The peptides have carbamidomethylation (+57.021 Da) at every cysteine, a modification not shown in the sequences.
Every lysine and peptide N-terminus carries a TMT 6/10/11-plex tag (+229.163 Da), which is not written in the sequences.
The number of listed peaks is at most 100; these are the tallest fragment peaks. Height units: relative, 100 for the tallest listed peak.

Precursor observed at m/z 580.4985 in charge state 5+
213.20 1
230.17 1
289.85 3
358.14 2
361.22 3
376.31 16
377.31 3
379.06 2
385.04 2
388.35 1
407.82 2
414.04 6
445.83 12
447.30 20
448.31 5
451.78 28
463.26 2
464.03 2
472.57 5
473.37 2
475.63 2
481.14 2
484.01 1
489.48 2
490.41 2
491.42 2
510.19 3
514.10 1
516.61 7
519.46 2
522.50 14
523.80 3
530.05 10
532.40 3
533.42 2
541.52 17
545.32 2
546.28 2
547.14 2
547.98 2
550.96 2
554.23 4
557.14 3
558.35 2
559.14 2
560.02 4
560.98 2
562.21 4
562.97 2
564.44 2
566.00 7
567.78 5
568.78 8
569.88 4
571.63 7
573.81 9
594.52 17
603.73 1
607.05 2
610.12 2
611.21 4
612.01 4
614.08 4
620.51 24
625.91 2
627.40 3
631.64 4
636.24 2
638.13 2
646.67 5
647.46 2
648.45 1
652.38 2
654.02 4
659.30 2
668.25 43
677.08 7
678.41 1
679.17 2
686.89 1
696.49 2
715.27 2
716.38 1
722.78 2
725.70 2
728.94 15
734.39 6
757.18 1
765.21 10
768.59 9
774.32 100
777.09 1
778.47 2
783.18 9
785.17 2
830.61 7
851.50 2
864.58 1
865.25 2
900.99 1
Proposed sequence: LRFPAEDEFPDLSAHN[Deamidated]NHMAK (confidence 50%) / LRFPAEDEFPDLSAHNN[Deamidated]HMAK (confidence 45%)
From protein: Creatine kinase B-type (CKB, P12277); Observed mass: 2897.456 Da
Matched peaks, taking the likeliest candidate: 376.31: y1+, 447.30: y2+, 541.52: y7++, 620.51: y9++, 451.78: y10+++, 734.39: y11++, 783.18: y12++, 522.50: y12+++, 530.05: b7++, 594.52: b8++, 728.94: b17+++, 377.31: y1+ M+1, 448.31: y2+ M+1

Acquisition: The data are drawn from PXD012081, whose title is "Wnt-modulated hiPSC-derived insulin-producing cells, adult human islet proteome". The sample under study is from Homo sapiens. Digestion protease: trypsin. Which instrument and fragmentation? Orbitrap Fusion and CID. Fragment tolerance: 0.5 m/z.